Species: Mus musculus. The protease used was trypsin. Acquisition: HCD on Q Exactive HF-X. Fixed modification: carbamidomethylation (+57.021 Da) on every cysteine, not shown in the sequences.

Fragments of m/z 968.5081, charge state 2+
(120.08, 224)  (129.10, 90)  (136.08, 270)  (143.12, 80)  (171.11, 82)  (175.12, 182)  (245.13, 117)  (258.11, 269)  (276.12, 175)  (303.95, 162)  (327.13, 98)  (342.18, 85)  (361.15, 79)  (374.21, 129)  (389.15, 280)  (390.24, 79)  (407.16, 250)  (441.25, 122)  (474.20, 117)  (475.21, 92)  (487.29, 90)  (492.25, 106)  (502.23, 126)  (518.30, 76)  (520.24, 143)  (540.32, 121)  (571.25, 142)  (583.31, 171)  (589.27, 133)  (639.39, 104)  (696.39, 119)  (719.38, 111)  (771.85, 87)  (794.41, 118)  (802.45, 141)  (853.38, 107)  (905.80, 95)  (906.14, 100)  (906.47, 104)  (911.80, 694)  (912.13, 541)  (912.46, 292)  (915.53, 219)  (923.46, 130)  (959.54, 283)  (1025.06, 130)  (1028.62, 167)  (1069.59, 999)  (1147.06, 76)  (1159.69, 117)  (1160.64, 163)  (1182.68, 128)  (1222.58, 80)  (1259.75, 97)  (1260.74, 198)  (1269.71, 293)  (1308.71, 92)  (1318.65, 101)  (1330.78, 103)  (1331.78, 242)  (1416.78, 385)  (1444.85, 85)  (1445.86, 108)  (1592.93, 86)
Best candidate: TSSMIFSIPYIISYVSK
Confidence: almost certain
Mods: none; Error: -2.4 ppm; Backbone bonds with an ion: 8 of 16; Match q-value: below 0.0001; Protein's organism: Mus musculus
Peak labels: F immonium = 120.08 | y1-H2O = 129.10 | Y immonium = 136.08 | b3-H2O = 258.11 | b3 = 276.12 | int IPY = 374.21 | b4-H2O = 389.15 | b4 = 407.16 | int IPYI = 487.29 | a5 = 492.25 | b5-H2O = 502.23 | b5 = 520.24 | y5 = 583.31 | y6 = 696.39 | y9 = 1069.59 | y10 = 1182.68 | y11 = 1269.71 | y12 = 1416.78